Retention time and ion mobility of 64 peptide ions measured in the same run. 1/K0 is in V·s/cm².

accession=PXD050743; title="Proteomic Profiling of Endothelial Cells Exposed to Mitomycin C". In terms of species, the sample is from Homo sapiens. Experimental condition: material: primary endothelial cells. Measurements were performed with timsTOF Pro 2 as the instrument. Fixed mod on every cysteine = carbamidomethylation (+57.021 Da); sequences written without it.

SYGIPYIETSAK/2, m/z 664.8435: 35.6 min, 1/K0 0.969
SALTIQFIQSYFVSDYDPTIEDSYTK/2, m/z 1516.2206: 61.5 min, 1/K0 1.461
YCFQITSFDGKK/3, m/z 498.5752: 32.4 min, 1/K0 0.800
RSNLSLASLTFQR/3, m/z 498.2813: 37.4 min, 1/K0 0.834
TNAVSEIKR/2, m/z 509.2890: 8.4 min, 1/K0 0.869
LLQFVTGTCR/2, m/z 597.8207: 32.6 min, 1/K0 0.918
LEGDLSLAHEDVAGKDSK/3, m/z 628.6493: 19.4 min, 1/K0 0.909
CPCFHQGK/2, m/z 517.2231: 6.9 min, 1/K0 0.851
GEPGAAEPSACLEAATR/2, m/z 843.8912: 21.2 min, 1/K0 1.054
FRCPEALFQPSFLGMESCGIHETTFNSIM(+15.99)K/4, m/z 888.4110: 54.4 min, 1/K0 1.108
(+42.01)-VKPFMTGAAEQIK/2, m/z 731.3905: 36.6 min, 1/K0 1.034
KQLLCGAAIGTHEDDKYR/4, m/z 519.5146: 15.9 min, 1/K0 0.815
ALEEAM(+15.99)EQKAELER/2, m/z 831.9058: 12.9 min, 1/K0 1.103
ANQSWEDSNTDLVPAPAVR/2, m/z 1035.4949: 35.8 min, 1/K0 1.189
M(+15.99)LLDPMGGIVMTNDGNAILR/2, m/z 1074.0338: 56.8 min, 1/K0 1.227
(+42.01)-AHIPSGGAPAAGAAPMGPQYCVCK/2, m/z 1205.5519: 32.4 min, 1/K0 1.248
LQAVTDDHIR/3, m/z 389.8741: 12.6 min, 1/K0 0.717
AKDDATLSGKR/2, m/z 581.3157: 5.6 min, 1/K0 0.891
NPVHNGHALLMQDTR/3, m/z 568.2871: 14.1 min, 1/K0 0.835
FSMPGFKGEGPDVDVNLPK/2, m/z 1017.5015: 46.6 min, 1/K0 1.176
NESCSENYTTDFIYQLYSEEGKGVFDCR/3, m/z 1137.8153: 57.8 min, 1/K0 1.075
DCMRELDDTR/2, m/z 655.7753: 11.9 min, 1/K0 0.975
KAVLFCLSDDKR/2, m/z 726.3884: 23.0 min, 1/K0 1.020
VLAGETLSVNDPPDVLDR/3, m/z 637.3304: 42.2 min, 1/K0 0.854
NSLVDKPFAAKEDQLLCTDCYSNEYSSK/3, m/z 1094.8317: 35.8 min, 1/K0 1.149
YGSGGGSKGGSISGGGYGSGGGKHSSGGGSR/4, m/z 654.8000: 6.3 min, 1/K0 0.915
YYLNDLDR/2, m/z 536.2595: 23.8 min, 1/K0 0.880
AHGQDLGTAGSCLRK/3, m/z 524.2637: 9.4 min, 1/K0 0.866
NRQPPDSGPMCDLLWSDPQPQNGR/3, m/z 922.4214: 40.4 min, 1/K0 0.976
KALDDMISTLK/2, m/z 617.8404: 32.0 min, 1/K0 0.969
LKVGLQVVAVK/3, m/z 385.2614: 31.5 min, 1/K0 0.756
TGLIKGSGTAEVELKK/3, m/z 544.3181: 17.1 min, 1/K0 0.858
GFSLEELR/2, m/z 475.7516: 35.4 min, 1/K0 0.840
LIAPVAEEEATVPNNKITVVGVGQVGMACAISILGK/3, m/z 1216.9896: 60.6 min, 1/K0 1.236
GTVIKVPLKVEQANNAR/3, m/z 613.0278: 24.2 min, 1/K0 0.916
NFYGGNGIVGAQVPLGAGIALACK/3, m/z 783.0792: 55.1 min, 1/K0 1.077
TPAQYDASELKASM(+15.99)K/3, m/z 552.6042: 13.2 min, 1/K0 0.855
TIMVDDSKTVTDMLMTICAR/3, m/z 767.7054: 57.0 min, 1/K0 1.016
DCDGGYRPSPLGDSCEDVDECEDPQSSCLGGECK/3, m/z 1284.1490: 26.4 min, 1/K0 1.153
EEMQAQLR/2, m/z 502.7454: 11.7 min, 1/K0 0.852
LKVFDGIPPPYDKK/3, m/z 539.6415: 30.3 min, 1/K0 0.767
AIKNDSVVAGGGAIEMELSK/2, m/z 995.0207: 33.7 min, 1/K0 1.201
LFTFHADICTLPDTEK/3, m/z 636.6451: 44.3 min, 1/K0 0.844
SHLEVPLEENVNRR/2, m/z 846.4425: 21.0 min, 1/K0 1.128
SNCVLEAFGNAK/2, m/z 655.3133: 31.5 min, 1/K0 0.962
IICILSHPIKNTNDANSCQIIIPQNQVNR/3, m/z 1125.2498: 39.5 min, 1/K0 1.176
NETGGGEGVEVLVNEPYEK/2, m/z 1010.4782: 33.0 min, 1/K0 1.171
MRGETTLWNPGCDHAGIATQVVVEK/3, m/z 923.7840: 35.8 min, 1/K0 1.027
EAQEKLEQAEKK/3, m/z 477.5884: 6.5 min, 1/K0 0.774
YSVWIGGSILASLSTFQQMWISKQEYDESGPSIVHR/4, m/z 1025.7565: 63.7 min, 1/K0 1.124
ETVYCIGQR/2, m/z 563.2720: 16.6 min, 1/K0 0.875
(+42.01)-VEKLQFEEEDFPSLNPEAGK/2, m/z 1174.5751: 51.4 min, 1/K0 1.321
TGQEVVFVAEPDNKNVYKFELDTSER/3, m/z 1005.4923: 42.1 min, 1/K0 1.133
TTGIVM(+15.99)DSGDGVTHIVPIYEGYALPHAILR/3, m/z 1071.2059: 56.3 min, 1/K0 1.296
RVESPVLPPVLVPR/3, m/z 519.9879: 45.1 min, 1/K0 0.859
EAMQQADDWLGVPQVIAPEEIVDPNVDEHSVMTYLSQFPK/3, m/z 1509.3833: 62.3 min, 1/K0 1.250
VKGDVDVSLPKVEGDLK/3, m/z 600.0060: 30.3 min, 1/K0 0.945
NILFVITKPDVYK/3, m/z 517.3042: 46.9 min, 1/K0 0.842
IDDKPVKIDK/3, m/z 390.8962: 9.5 min, 1/K0 0.738
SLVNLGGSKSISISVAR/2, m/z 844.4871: 37.2 min, 1/K0 1.175
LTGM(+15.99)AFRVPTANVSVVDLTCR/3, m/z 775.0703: 47.4 min, 1/K0 0.926
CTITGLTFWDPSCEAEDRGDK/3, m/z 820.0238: 46.9 min, 1/K0 0.920
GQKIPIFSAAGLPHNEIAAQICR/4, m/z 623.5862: 45.0 min, 1/K0 0.943
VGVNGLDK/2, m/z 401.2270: 12.2 min, 1/K0 0.745